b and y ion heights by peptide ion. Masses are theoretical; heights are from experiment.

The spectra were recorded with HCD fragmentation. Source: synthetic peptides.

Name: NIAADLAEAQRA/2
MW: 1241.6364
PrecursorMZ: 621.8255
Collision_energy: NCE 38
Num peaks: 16
228.134 749 b2
246.156 80 y2
299.171 350 b3
370.208 20 b4
374.215 110 y3
445.252 350 y4
485.235 50 b5
574.294 290 y5
598.320 10 b6
645.331 400 y6
669.357 10 b7
758.416 539 y7
873.442 400 y8
944.480 569 y9
997.495 30 b10
1015.517 999 y10

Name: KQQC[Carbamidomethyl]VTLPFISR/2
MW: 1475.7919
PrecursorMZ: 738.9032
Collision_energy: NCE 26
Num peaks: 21
175.119 110 y1
257.161 160 b2
262.151 120 y2
375.235 30 y3
385.219 180 b3
522.303 30 y4
545.250 80 b4
610.826 30 y10++
619.356 999 y5
644.318 200 b5
674.856 400 y11++
732.440 310 y6
745.366 90 b6
833.488 769 y7
858.450 370 b7
932.556 370 y8
1092.587 579 y9
1102.571 60 b9
1215.655 70 b10
1220.646 859 y10
1348.704 180 y11

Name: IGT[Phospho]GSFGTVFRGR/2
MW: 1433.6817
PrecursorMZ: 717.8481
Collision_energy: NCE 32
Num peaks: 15
171.113 30 b2
175.119 90 y1
232.140 90 y2
388.242 20 y3
396.727 60 y7++
470.262 90 y8++
513.778 60 y9++
535.310 50 y4
542.288 999 y10++
634.378 40 y5
735.426 20 y6
792.448 70 y7
939.516 40 y8
1026.548 20 y9
1083.569 20 y10

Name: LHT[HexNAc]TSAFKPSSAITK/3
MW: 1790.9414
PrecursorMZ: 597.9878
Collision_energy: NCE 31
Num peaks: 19
147.113 120 y1
248.160 290 y2
251.150 999 b2
352.203 400 y7++
361.245 70 y3
416.250 40 y8++
432.282 30 y4
519.314 30 y5
568.819 40 y11++
606.346 60 y6
619.343 70 y12++
703.398 879 y7
771.406 40 y13++
831.493 100 y8
839.936 10 y14++
978.562 120 y9
1049.599 80 y10
1136.631 100 y11
1237.679 170 y12

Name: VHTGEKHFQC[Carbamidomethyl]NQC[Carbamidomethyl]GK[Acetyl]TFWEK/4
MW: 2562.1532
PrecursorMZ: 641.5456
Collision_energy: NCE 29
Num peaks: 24
147.113 440 y1
237.135 899 b2
276.155 300 y2
338.182 150 b3
440.732 70 y6++
446.872 200 b11+++
447.208 160 y10+++
462.235 539 y3
489.558 270 b12+++
524.246 130 b5
532.767 40 b9++
549.258 60 y8++
609.303 490 y4
612.783 70 b10++
613.287 50 y9++
669.804 440 b11++
670.309 360 y10++
710.351 999 y5
733.833 350 b12++
813.849 60 b13++
842.359 330 b14++
880.456 290 y6
937.478 939 y7
1097.508 290 y8

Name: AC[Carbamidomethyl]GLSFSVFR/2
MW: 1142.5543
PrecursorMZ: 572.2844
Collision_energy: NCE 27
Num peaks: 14
175.119 40 y1
232.075 360 b2
289.096 300 b3
322.187 70 y2
402.181 70 b4
421.256 40 y3
489.213 20 b5
508.288 150 y4
536.766 150 y9++
655.356 220 y5
742.388 669 y6
855.472 140 y7
912.494 999 y8
1072.524 10 y9

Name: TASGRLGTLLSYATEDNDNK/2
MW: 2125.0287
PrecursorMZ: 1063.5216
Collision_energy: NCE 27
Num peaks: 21
147.113 170 y1
261.156 999 y2
376.183 180 y3
490.226 519 y4
586.331 200 b6
605.253 260 y5
835.343 380 y7
857.484 190 b9
906.380 220 y8
970.568 490 b10
977.479 579 y18++
1057.600 260 b11
1156.475 280 y10
1220.663 330 b12
1291.700 539 b13
1392.748 270 b14
1521.791 430 b15
1636.818 639 b16
1750.861 160 b17
1865.888 470 b18
1866.919 350 y17

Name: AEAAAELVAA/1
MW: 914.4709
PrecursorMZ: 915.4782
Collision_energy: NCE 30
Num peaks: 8
161.092 70 y2
201.087 350 b2
272.124 869 b3
343.161 829 b4
414.198 470 b5
543.241 999 b6
656.325 709 b7
755.393 230 b8

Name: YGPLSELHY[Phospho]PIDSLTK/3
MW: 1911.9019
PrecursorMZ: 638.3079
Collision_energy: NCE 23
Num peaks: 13
221.092 242 b2
318.145 61 b3
431.229 61 b4
448.277 61 y4
570.742 61 b9++
577.268 61 y9++
633.810 121 y10++
698.331 151 y11++
741.847 757 y12++
773.440 121 y7
798.389 242 y13++
846.916 908 y14++
875.427 999 y15++

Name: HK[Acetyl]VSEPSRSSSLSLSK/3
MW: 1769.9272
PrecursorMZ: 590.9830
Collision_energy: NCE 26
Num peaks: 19
147.113 120 y1
234.145 190 y2
308.172 330 b2
347.229 30 y3
407.240 60 b3
434.261 20 y4
482.254 40 b8++
482.775 10 y9++
574.817 470 y11++
612.802 40 b11++
623.315 140 b5
669.344 100 b12++
682.854 270 y13++
712.860 270 b13++
732.389 999 y14++
769.402 190 b14++
808.441 40 y8
812.918 250 b15++
817.441 619 y15++

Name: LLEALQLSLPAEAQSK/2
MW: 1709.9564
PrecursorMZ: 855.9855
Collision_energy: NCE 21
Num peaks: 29
147.113 20 y1
227.175 100 b2
234.145 80 y2
356.218 80 b3
362.203 60 y3
427.255 210 b4
433.241 80 y4
540.339 240 b5
562.283 30 y5
586.320 10 y11++
633.320 10 y6
642.862 20 y12++
668.398 310 b6
678.380 10 y13++
730.373 999 y7
742.901 100 y14++
781.482 350 b7
843.457 300 y8
868.514 180 b8
930.489 779 y9
981.598 170 b9
1043.573 460 y10
1171.632 390 y11
1278.730 20 b12
1284.716 120 y12
1349.767 10 b13
1355.753 70 y13
1477.826 30 b14
1484.796 40 y14